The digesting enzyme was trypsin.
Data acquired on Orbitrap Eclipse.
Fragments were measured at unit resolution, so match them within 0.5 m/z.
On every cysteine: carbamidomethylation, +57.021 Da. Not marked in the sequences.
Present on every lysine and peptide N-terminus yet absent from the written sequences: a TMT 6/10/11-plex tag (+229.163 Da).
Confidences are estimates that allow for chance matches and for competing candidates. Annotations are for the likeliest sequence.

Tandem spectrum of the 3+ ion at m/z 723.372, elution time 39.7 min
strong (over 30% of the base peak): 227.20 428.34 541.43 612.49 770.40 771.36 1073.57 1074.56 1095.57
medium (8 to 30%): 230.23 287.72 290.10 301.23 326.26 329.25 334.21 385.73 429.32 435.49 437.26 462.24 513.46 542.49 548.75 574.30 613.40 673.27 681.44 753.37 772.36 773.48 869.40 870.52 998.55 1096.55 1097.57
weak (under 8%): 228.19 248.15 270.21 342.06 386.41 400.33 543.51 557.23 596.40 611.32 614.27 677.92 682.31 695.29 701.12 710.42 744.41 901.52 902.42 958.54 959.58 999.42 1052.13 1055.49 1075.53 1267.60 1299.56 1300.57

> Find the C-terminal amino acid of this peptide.
Residue: arginine (R).

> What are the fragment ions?
290.10 is y2, 437.26 is y3, 574.30 is y4, 287.72 is y4^2, 673.27 is y5, 770.40 is y6, 385.73 is y6^2, 869.40 is y7, 435.49 is y7^2, 998.55 is y8, 1095.57 is y9, 548.75 is y9^2, 1267.60 is y11, 329.25 is b1, 428.34 is b2, 541.43 is b3, 612.49 is b4, 901.52 is b6, 958.54 is b7, 1073.57 is b8, 1299.56 is b10, 557.23 is y4-17, 753.37 is y6-17, 1055.49 is b8-18, 301.23 is a1, 400.33 is a2, 513.46 is a3, 429.32 is b2 M+1, 542.49 is b3 M+1, 613.40 is b4 M+1, 771.36 is y6 M+1, 870.52 is y7 M+1, 999.42 is y8 M+1, 1074.56 is b8 M+1, 1096.55 is y9 M+1

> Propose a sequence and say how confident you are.
VVIACEGDPEVPVHFDR, probability 99%

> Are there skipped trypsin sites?
No, none.